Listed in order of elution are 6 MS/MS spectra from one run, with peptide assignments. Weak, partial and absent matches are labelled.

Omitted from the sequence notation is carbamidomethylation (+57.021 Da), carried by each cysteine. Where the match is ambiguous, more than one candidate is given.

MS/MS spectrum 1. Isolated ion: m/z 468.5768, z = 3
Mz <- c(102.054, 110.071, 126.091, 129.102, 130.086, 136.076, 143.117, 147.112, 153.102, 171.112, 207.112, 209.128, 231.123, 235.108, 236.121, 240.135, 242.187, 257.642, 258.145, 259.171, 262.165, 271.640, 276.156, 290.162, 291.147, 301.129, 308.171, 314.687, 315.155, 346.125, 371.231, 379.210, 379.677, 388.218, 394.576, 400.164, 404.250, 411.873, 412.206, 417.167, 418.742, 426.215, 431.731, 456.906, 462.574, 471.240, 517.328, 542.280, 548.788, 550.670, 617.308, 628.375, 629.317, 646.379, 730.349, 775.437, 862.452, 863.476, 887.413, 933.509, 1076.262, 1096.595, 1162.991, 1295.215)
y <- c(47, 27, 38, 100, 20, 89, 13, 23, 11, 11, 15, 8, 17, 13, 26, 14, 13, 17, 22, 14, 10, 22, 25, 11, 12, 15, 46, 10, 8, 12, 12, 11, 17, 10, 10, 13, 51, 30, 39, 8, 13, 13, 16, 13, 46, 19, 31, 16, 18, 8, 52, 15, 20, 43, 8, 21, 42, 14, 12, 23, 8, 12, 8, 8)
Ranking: {"(+42.01)-KHYASEEIKEK": "99%"}
Elemental formula: C62H98N16O21; Protein's organism: Homo sapiens; Observed mass: 1402.709 Da; Order not fixed by the main ion series: none
Peak labels:
| m/z | ion |
|---|---|
| 102.054 | Imm-E |
| 110.071 | Imm-H |
| 129.102 | y1-H2O |
| 130.086 | y1-NH3 |
| 136.076 | Imm-Y |
| 143.117 | a1 |
| 147.112 | y1 |
| 171.112 | b1 |
| 207.112 | int. YA-CO |
| 235.108 | int. YA |
| 236.121 | b3^2 |
| 242.187 | int. IK |
| 258.145 | y2-H2O |
| 259.171 | y4^2 |
| 271.640 | b4^2 |
| 276.156 | y2 |
| 290.162 | b2-H2O |
| 291.147 | b2-NH3 |
| 301.129 | int. HY |
| 308.171 | b2 |
| 314.687 | y5-H2O^2 |
| 315.155 | b5^2 |
| 346.125 | int. SEE |
| 371.231 | int. EIK |
| 379.210 | y6-H2O^2 |
| 379.677 | b6^2 |
| 388.218 | y6^2 |
| 404.250 | y3 |
| 411.873 | y10^3 |
| 412.206 | y10^3 isotope |
| 431.731 | y7^2 |
| 462.574 | precursor-H2O^3 |
| 471.240 | b3 |
| 517.328 | y4 |
| 542.280 | b4 |
| 548.788 | y9^2 |
| 617.308 | y10^2 |
| 628.375 | y5-H2O |
| 629.317 | b10^2 |
| 646.379 | y5 |
| 862.452 | y7 |

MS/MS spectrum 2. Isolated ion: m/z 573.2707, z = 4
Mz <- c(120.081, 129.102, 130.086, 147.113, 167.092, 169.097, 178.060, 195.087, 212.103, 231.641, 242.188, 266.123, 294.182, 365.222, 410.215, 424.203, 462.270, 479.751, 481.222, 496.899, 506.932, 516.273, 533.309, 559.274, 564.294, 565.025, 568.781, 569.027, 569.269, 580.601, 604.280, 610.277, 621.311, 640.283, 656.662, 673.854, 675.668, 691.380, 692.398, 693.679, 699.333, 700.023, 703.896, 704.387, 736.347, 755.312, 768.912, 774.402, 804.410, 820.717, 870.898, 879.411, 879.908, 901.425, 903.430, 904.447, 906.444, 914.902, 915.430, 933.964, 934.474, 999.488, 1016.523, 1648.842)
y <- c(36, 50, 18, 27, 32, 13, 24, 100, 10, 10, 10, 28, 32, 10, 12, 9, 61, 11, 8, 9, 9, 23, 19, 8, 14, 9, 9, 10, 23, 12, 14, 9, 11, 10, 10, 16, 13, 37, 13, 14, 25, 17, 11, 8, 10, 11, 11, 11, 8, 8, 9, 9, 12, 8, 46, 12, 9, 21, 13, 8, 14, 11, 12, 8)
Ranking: {"GHAGTTDN(+0.98)EKRSESQGTAPAFK": "65%", "GHAGTTDNEKRSESQ(+0.98)GTAPAFK": "25%"}
The fragments leave the site open.
Protein's organism: Homo sapiens; Observed mass: 2289.054 Da
Peak labels, assuming the first:
| m/z | ion |
|---|---|
| 120.081 | Imm-F |
| 129.102 | y1-H2O |
| 130.086 | y1-NH3 |
| 147.113 | y1 |
| 167.092 | a2 |
| 169.097 | int. AP |
| 195.087 | b2 |
| 231.641 | y4^2 |
| 266.123 | b3 |
| 294.182 | y2 |
| 365.222 | y3 |
| 410.215 | y8^2 |
| 462.270 | y4 |
| 516.273 | y5-NH3 |
| 533.309 | y5 |
| 568.781 | precursor-H2O^4 |
| 569.027 | precursor-NH3^4 |
| 610.277 | b18^3 |
| 675.668 | y19^3 |
| 691.380 | y7 |
| 699.333 | y20^3 |
| 914.902 | b18^2 |
| 933.964 | y17^2 |

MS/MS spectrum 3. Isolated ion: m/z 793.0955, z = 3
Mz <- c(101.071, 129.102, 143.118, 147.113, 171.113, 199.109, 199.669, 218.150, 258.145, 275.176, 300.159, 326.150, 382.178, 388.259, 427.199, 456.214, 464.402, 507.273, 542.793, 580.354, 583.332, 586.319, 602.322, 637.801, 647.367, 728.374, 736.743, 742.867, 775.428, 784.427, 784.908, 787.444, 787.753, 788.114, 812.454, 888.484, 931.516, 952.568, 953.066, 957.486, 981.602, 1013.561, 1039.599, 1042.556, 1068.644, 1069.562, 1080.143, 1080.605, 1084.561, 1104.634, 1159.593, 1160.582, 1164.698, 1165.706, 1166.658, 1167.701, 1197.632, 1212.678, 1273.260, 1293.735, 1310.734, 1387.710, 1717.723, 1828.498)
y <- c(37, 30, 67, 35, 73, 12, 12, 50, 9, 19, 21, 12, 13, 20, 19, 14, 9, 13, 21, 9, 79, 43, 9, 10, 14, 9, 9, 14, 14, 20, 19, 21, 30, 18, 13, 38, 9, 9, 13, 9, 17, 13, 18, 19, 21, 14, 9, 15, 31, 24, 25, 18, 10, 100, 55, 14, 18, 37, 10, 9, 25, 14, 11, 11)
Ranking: {"AVESSKPLSNAQPSGPLKPVGN(+0.98)AK": "90%"}
Elemental formula: C103H173N29O35; Protein's organism: Homo sapiens; Observed mass: 2376.265 Da; Order not fixed by the main ion series: A1-V2, S4-K6, P7-L8, S9-N10, P13-K18, P19-N22
Peak labels:
| m/z | ion |
|---|---|
| 101.071 | Imm-Q |
| 129.102 | y1-H2O |
| 143.118 | a2 |
| 147.113 | y1 |
| 171.113 | b2 |
| 218.150 | y2 |
| 300.159 | b3 |
| 456.214 | b5-H2O |
| 507.273 | b10^2 |
| 542.793 | b11^2 |
| 583.332 | y12^2 |
| 586.319 | y6 |
| 602.322 | b6 |
| 647.367 | y13^2 |
| 812.454 | b8 |
| 888.484 | y18^2 |
| 1084.561 | b11 |
| 1293.735 | y13 |

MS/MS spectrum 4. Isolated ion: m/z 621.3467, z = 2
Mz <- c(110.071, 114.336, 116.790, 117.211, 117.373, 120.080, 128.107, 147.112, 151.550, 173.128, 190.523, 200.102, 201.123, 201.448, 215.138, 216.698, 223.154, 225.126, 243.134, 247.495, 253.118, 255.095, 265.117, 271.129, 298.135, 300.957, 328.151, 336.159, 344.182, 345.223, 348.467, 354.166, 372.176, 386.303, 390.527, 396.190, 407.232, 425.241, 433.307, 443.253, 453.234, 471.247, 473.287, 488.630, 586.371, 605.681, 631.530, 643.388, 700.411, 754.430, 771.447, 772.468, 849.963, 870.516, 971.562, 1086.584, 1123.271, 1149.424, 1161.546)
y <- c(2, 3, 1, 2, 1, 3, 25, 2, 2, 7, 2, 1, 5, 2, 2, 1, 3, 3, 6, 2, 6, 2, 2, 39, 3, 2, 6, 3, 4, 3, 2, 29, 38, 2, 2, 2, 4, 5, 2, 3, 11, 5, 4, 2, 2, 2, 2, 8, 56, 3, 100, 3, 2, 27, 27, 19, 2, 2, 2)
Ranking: {"(+42.01)-LDTVAGGLQGLR": "99%"}
Elemental formula: C53H92N16O18; Protein's organism: Homo sapiens; Observed mass: 1240.679 Da; Order not fixed by the main ion series: G10-R12
Peak labels:
| m/z | ion |
|---|---|
| 128.107 | a1 |
| 173.128 | int. TV-CO |
| 201.123 | int. TV |
| 243.134 | a2 |
| 253.118 | b2-H2O |
| 271.129 | b2 |
| 344.182 | a3 |
| 345.223 | y3 |
| 354.166 | b3-H2O |
| 372.176 | b3 |
| 443.253 | a4 |
| 453.234 | b4-H2O |
| 471.247 | b4 |
| 473.287 | y4 |
| 586.371 | y5 |
| 643.388 | y6 |
| 700.411 | y7 |
| 754.430 | y8-NH3 |
| 771.447 | y8 |
| 870.516 | y9 |
| 971.562 | y10 |
| 1086.584 | y11 |

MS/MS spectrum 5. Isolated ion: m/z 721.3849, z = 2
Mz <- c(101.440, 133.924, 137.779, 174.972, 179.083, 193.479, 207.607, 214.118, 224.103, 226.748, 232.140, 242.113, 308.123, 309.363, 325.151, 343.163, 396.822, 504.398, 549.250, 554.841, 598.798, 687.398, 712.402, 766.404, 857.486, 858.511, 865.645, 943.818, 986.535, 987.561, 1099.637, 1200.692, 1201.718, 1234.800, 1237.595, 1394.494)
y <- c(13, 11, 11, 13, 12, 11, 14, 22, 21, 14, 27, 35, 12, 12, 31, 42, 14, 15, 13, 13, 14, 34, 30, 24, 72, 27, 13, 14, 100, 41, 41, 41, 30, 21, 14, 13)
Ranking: {"(+42.01)-QATLEGLQEVVGR": "90%"}
Elemental formula: C61H104N18O22; Protein's organism: Homo sapiens; Observed mass: 1440.755 Da; Order not fixed by the main ion series: Q1-A2, G6-V11, G12-R13
Peak labels:
| m/z | ion |
|---|---|
| 214.118 | a2 |
| 224.103 | b2-H2O |
| 232.140 | y2 |
| 242.113 | b2 |
| 325.151 | b3-H2O |
| 343.163 | b3 |
| 857.486 | y8 |
| 986.535 | y9 |

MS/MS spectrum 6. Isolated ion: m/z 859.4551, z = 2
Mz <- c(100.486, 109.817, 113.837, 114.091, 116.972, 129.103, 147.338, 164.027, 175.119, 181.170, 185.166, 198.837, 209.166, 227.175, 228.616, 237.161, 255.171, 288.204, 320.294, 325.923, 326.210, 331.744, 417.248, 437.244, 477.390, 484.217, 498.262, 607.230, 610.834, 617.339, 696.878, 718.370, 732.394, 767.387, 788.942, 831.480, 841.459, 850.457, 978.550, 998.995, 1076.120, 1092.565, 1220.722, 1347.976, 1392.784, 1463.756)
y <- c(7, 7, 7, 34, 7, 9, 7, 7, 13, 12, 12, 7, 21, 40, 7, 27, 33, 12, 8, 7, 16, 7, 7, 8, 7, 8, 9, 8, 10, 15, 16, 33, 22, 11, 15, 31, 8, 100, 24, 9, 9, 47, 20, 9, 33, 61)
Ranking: {"(+42.01)-VLAGDKNFITAEELR": "99%"}
Elemental formula: C76H124N20O25; Protein's organism: Homo sapiens; Observed mass: 1716.896 Da; Order not fixed by the main ion series: V1-L2, G4-D5, N7-I9, T10-E12
Peak labels:
| m/z | ion |
|---|---|
| 114.091 | a1 |
| 175.119 | y1 |
| 227.175 | a2 |
| 237.161 | b2-H2O |
| 255.171 | b2 |
| 288.204 | y2 |
| 326.210 | b3 |
| 417.248 | y3 |
| 498.262 | b5 |
| 610.834 | y10^2 |
| 718.370 | y6 |
| 850.457 | precursor-H2O^2 |
| 1092.565 | y9 |
| 1463.756 | y13 |

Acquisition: Sample origin: Homo sapiens. Proteolysis: trypsin. Ions fragmented via HCD.